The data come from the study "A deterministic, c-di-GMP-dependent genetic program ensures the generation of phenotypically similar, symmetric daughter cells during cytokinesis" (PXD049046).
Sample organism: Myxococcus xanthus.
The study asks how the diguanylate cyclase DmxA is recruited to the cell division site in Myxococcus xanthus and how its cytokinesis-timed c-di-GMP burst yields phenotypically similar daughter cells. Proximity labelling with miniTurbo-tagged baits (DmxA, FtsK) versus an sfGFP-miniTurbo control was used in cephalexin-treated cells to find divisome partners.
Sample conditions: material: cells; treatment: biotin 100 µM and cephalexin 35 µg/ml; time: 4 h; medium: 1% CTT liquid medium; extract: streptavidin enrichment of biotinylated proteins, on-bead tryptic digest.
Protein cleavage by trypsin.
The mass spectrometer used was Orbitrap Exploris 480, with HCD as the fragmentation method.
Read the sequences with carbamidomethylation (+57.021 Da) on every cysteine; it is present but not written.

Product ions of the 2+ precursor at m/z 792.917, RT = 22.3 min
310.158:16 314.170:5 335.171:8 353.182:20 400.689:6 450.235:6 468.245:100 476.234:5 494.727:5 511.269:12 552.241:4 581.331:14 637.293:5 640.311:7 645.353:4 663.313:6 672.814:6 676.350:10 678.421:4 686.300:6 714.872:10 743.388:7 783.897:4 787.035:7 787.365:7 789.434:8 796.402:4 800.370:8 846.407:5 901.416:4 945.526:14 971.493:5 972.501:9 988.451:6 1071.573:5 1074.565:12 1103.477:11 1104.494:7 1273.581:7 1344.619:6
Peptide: VGK[+226.0776]EGVITVEEAK
Chance of being right: 90%
PTMs: biotinylation on K3; Calculated monoisotopic mass: 1583.8229 Da; Matched intensity: 23%; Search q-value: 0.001; Neutral mass: 1583.819 Da; Residues whose order the peaks leave open: G5-V6, T8-V9, E10-K13
Peak annotations: 476.234 y4; 511.269 b3; 640.311 b4; 676.350 y6; 714.872 y11++; 743.388 y12++; 789.434 y7; 796.402 b6; 945.526 y9; 1074.565 y10